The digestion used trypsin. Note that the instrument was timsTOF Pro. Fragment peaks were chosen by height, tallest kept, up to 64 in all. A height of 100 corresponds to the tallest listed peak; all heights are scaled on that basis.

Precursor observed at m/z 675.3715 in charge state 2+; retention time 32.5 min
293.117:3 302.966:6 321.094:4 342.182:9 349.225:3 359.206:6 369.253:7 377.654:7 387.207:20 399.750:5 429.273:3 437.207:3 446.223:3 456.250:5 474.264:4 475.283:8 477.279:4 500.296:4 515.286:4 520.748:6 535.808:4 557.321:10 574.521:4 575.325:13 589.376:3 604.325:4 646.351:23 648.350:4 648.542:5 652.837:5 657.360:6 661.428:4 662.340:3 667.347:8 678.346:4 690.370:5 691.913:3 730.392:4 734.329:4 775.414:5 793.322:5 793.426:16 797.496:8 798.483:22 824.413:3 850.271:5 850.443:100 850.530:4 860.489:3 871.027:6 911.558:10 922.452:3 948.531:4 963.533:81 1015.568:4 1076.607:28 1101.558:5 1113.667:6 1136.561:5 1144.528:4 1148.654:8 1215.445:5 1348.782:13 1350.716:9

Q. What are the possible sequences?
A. {"MAALLGFATTPTR": "99%"}

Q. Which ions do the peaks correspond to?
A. [(850.44, "y8"), (963.53, "y9"), (1076.61, "y10"), (646.35, "y6"), (387.21, "b4"), (793.43, "y7"), (575.33, "y5"), (557.32, "b6"), (369.25, "internal-AALL"), (456.25, "y4-H2O"), (775.41, "b8"), (500.30, "b5"), (474.26, "y4")]

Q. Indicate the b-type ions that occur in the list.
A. b4, b5, b6 and b8.

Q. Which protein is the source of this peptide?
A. Eukaryotic translation initiation factor 3 subunit A (L914_11299, W2N375), residues 400 to 412; it is shared, with other genes numbering 3.

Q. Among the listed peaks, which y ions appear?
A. y4, y5, y6, y7, y8, y9 and y10.